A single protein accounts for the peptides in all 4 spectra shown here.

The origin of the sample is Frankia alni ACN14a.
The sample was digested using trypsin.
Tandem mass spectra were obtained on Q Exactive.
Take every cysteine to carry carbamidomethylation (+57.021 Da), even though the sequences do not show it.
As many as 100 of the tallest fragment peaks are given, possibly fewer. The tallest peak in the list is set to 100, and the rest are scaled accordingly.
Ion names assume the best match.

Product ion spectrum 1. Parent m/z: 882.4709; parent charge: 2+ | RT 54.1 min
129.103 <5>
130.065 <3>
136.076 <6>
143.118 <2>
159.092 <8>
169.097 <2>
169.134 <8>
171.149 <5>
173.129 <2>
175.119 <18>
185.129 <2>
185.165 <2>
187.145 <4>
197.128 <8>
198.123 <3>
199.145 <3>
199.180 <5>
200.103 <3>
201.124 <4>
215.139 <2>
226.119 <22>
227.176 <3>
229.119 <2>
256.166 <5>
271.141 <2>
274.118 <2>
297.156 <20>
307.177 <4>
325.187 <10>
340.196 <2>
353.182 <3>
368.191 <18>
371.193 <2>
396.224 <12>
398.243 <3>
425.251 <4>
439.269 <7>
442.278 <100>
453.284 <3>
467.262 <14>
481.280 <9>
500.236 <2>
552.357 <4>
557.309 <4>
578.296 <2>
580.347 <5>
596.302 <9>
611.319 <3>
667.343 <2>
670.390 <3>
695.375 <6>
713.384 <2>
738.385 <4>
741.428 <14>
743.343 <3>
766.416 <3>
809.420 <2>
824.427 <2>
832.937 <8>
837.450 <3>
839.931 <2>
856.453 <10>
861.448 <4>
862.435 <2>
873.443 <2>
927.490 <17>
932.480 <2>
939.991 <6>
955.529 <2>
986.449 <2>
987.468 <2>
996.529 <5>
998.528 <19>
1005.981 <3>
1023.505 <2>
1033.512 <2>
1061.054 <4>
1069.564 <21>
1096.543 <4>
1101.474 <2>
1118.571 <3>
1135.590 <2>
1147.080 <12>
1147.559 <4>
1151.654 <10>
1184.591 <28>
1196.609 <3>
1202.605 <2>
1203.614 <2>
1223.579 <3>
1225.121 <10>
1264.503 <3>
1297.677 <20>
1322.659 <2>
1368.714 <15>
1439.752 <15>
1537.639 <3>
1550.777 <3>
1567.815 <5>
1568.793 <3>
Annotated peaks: 175.119 -> y1, 442.278 -> y4, 557.309 -> y5, 670.390 -> y6, 741.428 -> y7, 856.453 -> y8, 927.490 -> y9, 998.528 -> y10, 1069.564 -> y11, 1184.591 -> y12, 1297.677 -> y13, 1368.714 -> y14, 1439.752 -> y15, 1567.815 -> y16, 832.937 -> y17++, 197.128 -> b2, 325.187 -> b3, 396.224 -> b4, 467.262 -> b5, 580.347 -> b6, 695.375 -> b7, 766.416 -> b8, 837.450 -> b9, 1023.505 -> b11, 1322.659 -> b14, 425.251 -> y4-NH3, 1550.777 -> y16-NH3, 824.427 -> y17-NH3++, 307.177 -> b3-H2O, 169.134 -> a2, 439.269 -> a5, 169.097 -> internal-PA, 185.129 -> internal-AL, 198.123 -> internal-PQ-CO, 200.103 -> internal-QA, 201.124 -> internal-LD-CO, 226.119 -> internal-PQ, 229.119 -> internal-LD, 256.166 -> internal-AAL, 271.141 -> internal-QAA, 297.156 -> internal-PQA, 368.191 -> internal-PQAA, 371.193 -> internal-AALD, 481.280 -> internal-PQAAL, 596.302 -> internal-PQAALD
Candidate: VPQAALDAAADALDPAVR
Confidence: 99%

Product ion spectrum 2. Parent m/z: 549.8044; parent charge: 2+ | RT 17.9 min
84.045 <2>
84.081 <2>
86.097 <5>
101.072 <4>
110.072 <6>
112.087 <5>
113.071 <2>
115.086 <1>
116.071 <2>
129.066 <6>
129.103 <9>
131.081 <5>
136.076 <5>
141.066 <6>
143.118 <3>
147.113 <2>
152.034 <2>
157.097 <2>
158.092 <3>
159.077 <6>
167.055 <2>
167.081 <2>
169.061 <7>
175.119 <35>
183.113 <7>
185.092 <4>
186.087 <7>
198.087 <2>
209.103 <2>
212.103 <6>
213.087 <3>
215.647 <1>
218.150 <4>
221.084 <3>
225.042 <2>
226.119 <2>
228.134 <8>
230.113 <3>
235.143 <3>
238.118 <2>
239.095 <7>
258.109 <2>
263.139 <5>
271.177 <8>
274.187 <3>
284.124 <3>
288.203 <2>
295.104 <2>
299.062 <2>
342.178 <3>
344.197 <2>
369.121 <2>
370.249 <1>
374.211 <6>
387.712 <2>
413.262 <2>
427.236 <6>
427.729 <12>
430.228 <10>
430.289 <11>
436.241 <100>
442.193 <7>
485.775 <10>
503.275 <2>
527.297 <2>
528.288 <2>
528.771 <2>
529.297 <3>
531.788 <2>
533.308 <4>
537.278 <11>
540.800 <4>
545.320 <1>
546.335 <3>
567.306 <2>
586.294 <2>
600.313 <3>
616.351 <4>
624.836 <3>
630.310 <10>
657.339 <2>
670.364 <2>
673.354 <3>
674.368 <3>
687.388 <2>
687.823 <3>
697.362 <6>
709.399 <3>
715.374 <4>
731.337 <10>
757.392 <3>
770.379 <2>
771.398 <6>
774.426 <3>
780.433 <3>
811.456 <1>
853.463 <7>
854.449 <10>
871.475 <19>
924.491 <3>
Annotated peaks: 175.119 -> y1, 430.289 -> y3, 545.320 -> y4, 616.351 -> y5, 687.388 -> y6, 344.197 -> y6++, 774.426 -> y7, 387.712 -> y7++, 871.475 -> y8, 436.241 -> y8++, 485.775 -> y9++, 129.066 -> b2, 228.134 -> b3, 924.491 -> b10, 158.092 -> y1-NH3, 413.262 -> y3-NH3, 528.288 -> y4-NH3, 670.364 -> y6-NH3, 757.392 -> y7-NH3, 853.463 -> y8-H2O, 854.449 -> y8-NH3, 427.236 -> y8-H2O++, 427.729 -> y8-NH3++, 101.072 -> a2, 540.800 -> precursor-H2O++, 131.081 -> internal-SA-CO, 141.066 -> internal-SA-H2O, 157.097 -> internal-PS-CO, 159.077 -> internal-SA, 167.081 -> internal-PS-H2O, 185.092 -> internal-PS, 212.103 -> internal-SAA-H2O, 230.113 -> internal-SAA, 258.109 -> internal-AAD, 442.193 -> internal-PSAAD, 112.087 -> imm(R-NH3)
Candidate: GAVPSAADVRR
Confidence: 99%

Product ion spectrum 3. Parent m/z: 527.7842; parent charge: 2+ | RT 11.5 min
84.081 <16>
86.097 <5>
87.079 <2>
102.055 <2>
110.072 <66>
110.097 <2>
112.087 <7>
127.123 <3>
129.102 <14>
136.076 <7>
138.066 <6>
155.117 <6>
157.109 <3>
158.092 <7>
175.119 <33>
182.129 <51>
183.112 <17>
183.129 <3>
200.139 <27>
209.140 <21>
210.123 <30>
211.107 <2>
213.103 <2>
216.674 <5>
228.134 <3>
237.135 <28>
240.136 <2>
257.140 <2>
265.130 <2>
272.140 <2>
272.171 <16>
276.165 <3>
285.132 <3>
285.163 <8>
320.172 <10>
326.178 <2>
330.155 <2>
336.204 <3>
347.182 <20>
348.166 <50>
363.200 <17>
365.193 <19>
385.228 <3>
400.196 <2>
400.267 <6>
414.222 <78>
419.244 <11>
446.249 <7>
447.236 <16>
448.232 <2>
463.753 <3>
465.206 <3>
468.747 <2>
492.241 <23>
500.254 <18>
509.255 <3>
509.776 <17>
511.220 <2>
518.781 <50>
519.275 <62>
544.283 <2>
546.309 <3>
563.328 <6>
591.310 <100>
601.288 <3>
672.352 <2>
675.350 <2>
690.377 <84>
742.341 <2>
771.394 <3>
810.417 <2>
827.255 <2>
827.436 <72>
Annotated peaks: 175.119 -> y1, 276.165 -> y2, 363.200 -> y3, 492.241 -> y4, 591.310 -> y5, 690.377 -> y6, 827.436 -> y7, 414.222 -> y7++, 463.753 -> y8++, 228.134 -> b2, 365.193 -> b3, 563.328 -> b5, 157.109 -> y1-H2O, 158.092 -> y1-NH3, 810.417 -> y7-NH3, 210.123 -> b2-H2O, 211.107 -> b2-NH3, 347.182 -> b3-H2O, 348.166 -> b3-NH3, 446.249 -> b4-H2O, 447.236 -> b4-NH3, 675.350 -> b6-NH3, 200.139 -> a2, 518.781 -> precursor-H2O++, 519.275 -> precursor-NH3++, 209.140 -> internal-VH-CO, 237.135 -> internal-VH, 336.204 -> internal-VHV, 102.055 -> imm(E), 110.072 -> imm(H), 112.087 -> imm(R-NH3)
Candidate: QVHVVESTR
Confidence: 99%

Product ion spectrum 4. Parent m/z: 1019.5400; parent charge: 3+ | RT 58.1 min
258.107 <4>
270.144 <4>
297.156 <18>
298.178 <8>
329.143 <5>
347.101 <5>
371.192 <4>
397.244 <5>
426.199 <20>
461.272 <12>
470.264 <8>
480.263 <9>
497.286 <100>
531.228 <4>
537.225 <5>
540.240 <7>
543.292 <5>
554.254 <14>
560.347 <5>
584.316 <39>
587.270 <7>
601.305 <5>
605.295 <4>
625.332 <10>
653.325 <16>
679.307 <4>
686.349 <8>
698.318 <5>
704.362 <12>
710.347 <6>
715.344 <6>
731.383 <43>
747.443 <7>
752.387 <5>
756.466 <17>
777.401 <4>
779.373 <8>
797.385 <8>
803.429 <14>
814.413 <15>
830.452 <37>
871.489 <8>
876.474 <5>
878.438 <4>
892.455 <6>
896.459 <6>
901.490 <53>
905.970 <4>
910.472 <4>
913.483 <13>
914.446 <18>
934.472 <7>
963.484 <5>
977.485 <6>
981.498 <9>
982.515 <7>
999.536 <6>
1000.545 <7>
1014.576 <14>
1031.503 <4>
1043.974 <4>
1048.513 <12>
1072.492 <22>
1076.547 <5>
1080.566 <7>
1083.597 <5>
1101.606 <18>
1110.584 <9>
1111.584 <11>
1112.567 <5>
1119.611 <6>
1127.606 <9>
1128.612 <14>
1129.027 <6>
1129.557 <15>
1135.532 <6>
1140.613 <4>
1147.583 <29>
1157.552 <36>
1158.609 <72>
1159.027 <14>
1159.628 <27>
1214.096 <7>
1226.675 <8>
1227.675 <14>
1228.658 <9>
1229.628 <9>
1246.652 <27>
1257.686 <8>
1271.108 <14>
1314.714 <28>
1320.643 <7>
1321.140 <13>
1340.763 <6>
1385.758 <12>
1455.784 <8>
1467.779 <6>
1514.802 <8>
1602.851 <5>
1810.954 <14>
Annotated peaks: 497.286 -> y4, 584.316 -> y5, 731.383 -> y6, 830.452 -> y7, 901.490 -> y8, 1014.576 -> y9, 1101.606 -> y10, 1257.686 -> y12, 1314.714 -> y13, 1385.758 -> y14, 1514.802 -> y15, 1810.954 -> y18, 905.970 -> y18++, 605.295 -> b6, 704.362 -> b7, 803.429 -> b8, 934.472 -> b9, 1048.513 -> b10, 1147.583 -> b11, 1246.652 -> b12, 480.263 -> y4-NH3, 1083.597 -> y10-H2O, 1140.613 -> y11-H2O, 686.349 -> b7-H2O, 1229.628 -> b12-NH3, 258.107 -> internal-QE, 297.156 -> internal-PAQ, 329.143 -> internal-AQE, 371.192 -> internal-PSSV, 426.199 -> internal-PAQE, 470.264 -> internal-PSSVV, 554.254 -> internal-PAQEAG, 601.305 -> internal-PSSVVM
Candidate: VAYPSSVVMNVVPAQEAGVGSLAVFSPPQR
Confidence: 90%

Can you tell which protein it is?
Histidinol dehydrogenase (hisD, Q0RFU6).

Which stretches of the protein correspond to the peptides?
GAVPSAADVRR (9-19), VPQAALDAAADALDPAVR (67-84), VAYPSSVVMNVVPAQEAGVGSLAVFSPPQR (135-164), QVHVVESTR (392-400).

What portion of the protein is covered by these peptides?
68/431 residues (16%).